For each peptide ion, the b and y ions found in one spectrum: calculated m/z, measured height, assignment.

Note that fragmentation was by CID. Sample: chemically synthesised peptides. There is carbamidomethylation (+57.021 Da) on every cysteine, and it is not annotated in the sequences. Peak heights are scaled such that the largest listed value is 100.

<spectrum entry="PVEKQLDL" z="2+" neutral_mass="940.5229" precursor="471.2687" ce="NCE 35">
<productMz>405.721 745.409 695.409 197.128 247.129 616.366 810.436 844.477 326.171 348.208 454.266 582.325 360.213 422.742 488.271</productMz>
<intensity>100 71 22 18 13 12 12 12 8 6 4 4 2 2 1</intensity>
<label>"b7++" "y6" "b6" "b2" "y2" "y5" "b7" "y7" "b3" "b6++" "b4" "b5" "y3" "y7++" "y4"</label>
</spectrum>

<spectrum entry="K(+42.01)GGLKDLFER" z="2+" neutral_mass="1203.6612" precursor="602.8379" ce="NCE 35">
<productMz>564.314 679.341 807.436 285.156 641.362 1030.557 517.785 977.541 451.230 489.274 1034.563 398.240 754.446 920.520 901.514 228.134 304.162 175.119 526.335 404.222 515.782</productMz>
<intensity>100 76 67 56 51 33 32 24 23 23 19 16 15 14 13 10 8 7 7 4 2</intensity>
<label>"y4" "y5" "y6" "b3" "b6" "b9" "y9++" "y8" "y3" "y8++" "y9" "b4" "b7" "y7" "b8" "b2" "y2" "y1" "b5" "y6++" "b9++"</label>
</spectrum>

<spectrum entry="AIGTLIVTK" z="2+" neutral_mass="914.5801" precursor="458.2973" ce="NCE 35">
<productMz>731.466 185.128 573.397 343.198 248.160 347.229 569.366 674.445 422.779 668.434 242.150 769.482</productMz>
<intensity>100 19 6 4 3 3 3 3 2 2 1 1</intensity>
<label>"y7" "b2" "y5" "b4" "y2" "y3" "b6" "y6" "y8++" "b7" "b3" "b8"</label>
</spectrum>

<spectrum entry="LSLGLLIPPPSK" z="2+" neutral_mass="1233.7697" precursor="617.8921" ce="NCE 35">
<productMz>525.303 710.481 638.387 751.471 597.397 484.313 921.577 428.250 517.834 807.534 864.555 371.229 1034.661 331.198</productMz>
<intensity>100 39 30 21 18 8 6 5 4 3 3 2 2 1</intensity>
<label>"y5" "b7" "y6" "y7" "b6" "b5" "y9" "y4" "y10++" "b8" "y8" "b4" "y10" "y3"</label>
</spectrum>

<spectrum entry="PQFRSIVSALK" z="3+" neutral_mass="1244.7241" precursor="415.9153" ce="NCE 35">
<productMz>510.814 574.843 359.229 517.334 315.713 493.775 365.206 147.113 226.119 458.256 260.197 259.171 717.451 550.317 630.419 986.542 373.187 265.148 308.664 331.234 437.279 529.288 729.404 616.320 130.602 828.473</productMz>
<intensity>100 46 44 20 19 16 14 12 11 10 9 7 7 6 6 6 5 4 4 4 3 3 3 2 1 1</intensity>
<label>"y9++" "y10++" "y7++" "y5" "y6++" "b9++" "b6++" "y1" "b2" "b8++" "y2" "y5++" "y7" "b10++" "y6" "b9" "b3" "b4++" "b5++" "y3" "y8++" "b4" "b6" "b5" "y2++" "b7"</label>
</spectrum>

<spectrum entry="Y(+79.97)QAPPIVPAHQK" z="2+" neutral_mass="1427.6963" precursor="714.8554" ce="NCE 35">
<productMz>580.320 986.578 849.391 493.793 679.389 372.096 443.133 750.322 889.525 1057.615 529.311 1154.539 412.230 445.266 540.185 1282.598 275.171 483.267 593.341 792.473 1017.481 641.803</productMz>
<intensity>100 97 72 70 51 21 21 18 18 17 15 7 5 4 3 3 2 2 2 2 2 1</intensity>
<label>"y5" "y9" "b7" "y9++" "y6" "b2" "b3" "b6" "y8" "y10" "y10++" "b10" "y3" "y8++" "b4" "b11" "y2" "y4" "y11++" "y7" "b9" "b11++"</label>
</spectrum>

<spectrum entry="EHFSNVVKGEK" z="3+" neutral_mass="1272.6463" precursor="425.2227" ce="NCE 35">
<productMz>504.280 430.745 414.177 407.198 560.340 564.278 461.272 333.177 147.113 387.229 572.809 267.109 280.674 330.208 499.756 231.140 276.155 357.664 501.209 615.252 659.409 714.321 471.246 773.452</productMz>
<intensity>100 38 32 19 19 19 18 14 10 9 9 7 7 6 6 4 4 3 3 3 3 3 2 2</intensity>
<label>"y9++" "y8++" "b3" "b7++" "y5" "b10++" "y4" "y3" "y1" "y7++" "y10++" "b2" "y5++" "y6++" "b9++" "y4++" "y2" "b6++" "b4" "b5" "y6" "b6" "b8++" "y7"</label>
</spectrum>

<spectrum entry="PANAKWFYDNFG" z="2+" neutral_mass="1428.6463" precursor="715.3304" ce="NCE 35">
<productMz>677.814 815.420 978.483 604.280 1093.510 668.352 615.241 482.272 948.389 354.177 762.309 1207.553 1076.484 1261.564 283.140 547.259 337.151 1147.521 223.108 452.178 538.745 334.679 489.745 574.264 631.285 666.804 1332.601</productMz>
<intensity>100 45 38 37 31 30 22 18 17 16 14 14 13 13 11 10 9 6 5 5 4 2 2 2 2 2 2</intensity>
<label>"b11++" "b7" "b8" "b10++" "b9" "b6" "y5" "b5" "y7" "b4" "y6" "b10" "y8" "y10" "b3" "b9++" "y3" "y9" "y2" "y4" "y8++" "b6++" "b8++" "y9++" "y10++" "y11++" "y11"</label>
</spectrum>

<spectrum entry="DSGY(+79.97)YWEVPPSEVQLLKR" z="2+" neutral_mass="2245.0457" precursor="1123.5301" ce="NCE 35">
<productMz>1166.689 1069.636 1080.371 981.303 1066.017 1265.758 852.260 666.181 1394.800 657.441 756.509 872.475 972.584 993.990 1022.501 503.117 790.943 885.552 1580.880</productMz>
<intensity>100 51 24 10 9 8 4 3 3 2 2 2 2 2 2 1 1 1 1</intensity>
<label>"y10" "y9" "b8" "b7" "y17++" "y11" "b6" "b5" "y12" "y5" "y6" "y14++" "y8" "y15++" "y16++" "b4" "y13++" "y7" "y13"</label>
</spectrum>

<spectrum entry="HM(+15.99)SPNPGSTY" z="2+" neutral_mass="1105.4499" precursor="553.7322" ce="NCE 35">
<productMz>524.235 583.229 824.336 283.129 463.195 737.304 369.155 925.383 182.081 412.671 469.186 638.278</productMz>
<intensity>100 77 29 23 23 20 9 9 6 6 3 3</intensity>
<label>"y5" "b5" "b8" "y2" "b9++" "b7" "b7++" "b9" "y1" "b8++" "b4" "y6"</label>
</spectrum>